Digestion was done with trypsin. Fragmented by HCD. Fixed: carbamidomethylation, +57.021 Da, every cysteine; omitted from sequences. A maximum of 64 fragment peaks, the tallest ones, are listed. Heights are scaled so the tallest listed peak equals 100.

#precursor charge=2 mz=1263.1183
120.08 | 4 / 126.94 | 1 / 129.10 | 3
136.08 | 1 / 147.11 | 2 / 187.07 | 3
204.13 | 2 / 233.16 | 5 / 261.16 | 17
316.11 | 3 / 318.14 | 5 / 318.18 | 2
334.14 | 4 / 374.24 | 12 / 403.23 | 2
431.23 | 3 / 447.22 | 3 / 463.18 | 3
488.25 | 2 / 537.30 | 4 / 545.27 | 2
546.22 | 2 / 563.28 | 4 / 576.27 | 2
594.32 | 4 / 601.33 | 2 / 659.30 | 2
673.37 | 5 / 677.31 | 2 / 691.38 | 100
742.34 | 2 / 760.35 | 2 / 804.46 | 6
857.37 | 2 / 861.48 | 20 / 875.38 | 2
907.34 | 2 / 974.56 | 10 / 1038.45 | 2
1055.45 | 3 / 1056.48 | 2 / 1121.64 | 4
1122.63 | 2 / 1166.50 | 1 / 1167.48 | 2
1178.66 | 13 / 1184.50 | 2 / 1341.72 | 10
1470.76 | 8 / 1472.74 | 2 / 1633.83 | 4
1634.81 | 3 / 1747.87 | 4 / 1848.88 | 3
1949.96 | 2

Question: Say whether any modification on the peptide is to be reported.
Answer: No, nothing to report.

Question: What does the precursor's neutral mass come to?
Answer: Take the m/z, subtract 1.00728, multiply what remains by 2, and you get 2524.222 Da.

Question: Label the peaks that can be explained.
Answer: y1 at 147.11, y2 at 204.13, y4 at 374.24, y5 at 537.30, y6 at 594.32, y7 at 691.38, y8 at 804.46, y9 at 861.48, y10 at 974.56, y11 at 1121.64, y12 at 1178.66, y13 at 1341.72, y14 at 1470.76, y15 at 1633.83, y16 at 1747.87, y18 at 1949.96, b2 at 261.16, b3 at 318.18, b4 at 447.22, b5 at 576.27, b6 at 677.31, b10 at 1184.50, y1-H2O at 129.10, b6-H2O at 659.30, b7-H2O at 760.35, b8-NH3 at 875.38, b9-NH3 at 1038.45, b10-H2O at 1166.50, b10-NH3 at 1167.48, a2 at 233.16, int(GE) at 187.07, int(GEE) at 316.11, int(PGY) at 318.14, int(FGE) at 334.14, int(LPGY) at 431.23, int(FGEE) at 463.18, int(PGYLG) at 488.25, int(PGYLGG) at 545.27, immonium F at 120.08, immonium Y at 136.08

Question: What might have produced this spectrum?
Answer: LFGEETTNYEYGFLGLPGYLGGK [confident]

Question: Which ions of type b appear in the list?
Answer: b2, b3, b4, b5, b6 and b10.

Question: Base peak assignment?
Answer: m/z: 691.38 | Ion: y7 | Description: the last 7 residues (PGYLGGK), charge 1+